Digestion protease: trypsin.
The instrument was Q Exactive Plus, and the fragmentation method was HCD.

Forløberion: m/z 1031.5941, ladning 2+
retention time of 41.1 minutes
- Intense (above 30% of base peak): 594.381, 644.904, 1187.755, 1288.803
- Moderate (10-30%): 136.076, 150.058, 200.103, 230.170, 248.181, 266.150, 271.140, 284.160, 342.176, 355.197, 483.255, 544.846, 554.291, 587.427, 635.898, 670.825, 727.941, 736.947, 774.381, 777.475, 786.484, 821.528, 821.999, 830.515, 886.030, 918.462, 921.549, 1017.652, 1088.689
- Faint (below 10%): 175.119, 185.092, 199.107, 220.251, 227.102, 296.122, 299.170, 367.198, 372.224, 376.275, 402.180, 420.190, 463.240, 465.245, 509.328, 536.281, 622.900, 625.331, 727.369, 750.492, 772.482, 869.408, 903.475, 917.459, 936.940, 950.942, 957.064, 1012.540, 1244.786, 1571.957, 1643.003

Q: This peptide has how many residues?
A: Number of residues: 16.

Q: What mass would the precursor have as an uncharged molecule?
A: Taking the proton mass 1.00728 off the m/z and then multiplying by 2 gives 2061.174 Da.

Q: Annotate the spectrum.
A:
* 644.904 = b8++
* 1288.803 = b8
* 1187.755 = b7
* 736.947 = b10++
* 777.475 = b11-H2O++
* 821.528 = b3
* 821.999 = b12++
* 921.549 = b14++
* 886.030 = b13++
* 271.140 = internal AQA
* 200.103 = internal AQ
* 1088.689 = b6
* 483.255 = internal PSVAQ
* 727.941 = b10-H2O++
* 355.197 = internal PSVA
* 635.898 = b8-H2O++
* 554.291 = internal PSVAQA
* 774.381 = y8
* 284.160 = internal PSV
* 230.170 = whole tag
* 786.484 = b11++
* 1017.652 = b5
* 266.150 = internal PSV-H2O
* 136.076 = imm(Y)
* 150.058 = y1
* 587.427 = b1
* 342.176 = internal AQAA
* 750.492 = b2
* 420.190 = y4
* 402.180 = y4-H2O
* 1571.957 = b11
* 185.092 = internal PS
* 299.170 = internal VAQ
* 1643.003 = b12
* 199.107 = internal TP
* 957.064 = b15++

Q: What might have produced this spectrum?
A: [TMT6plex]-K[TMT6plex]YAPVAVTPSVAQAAM (99%)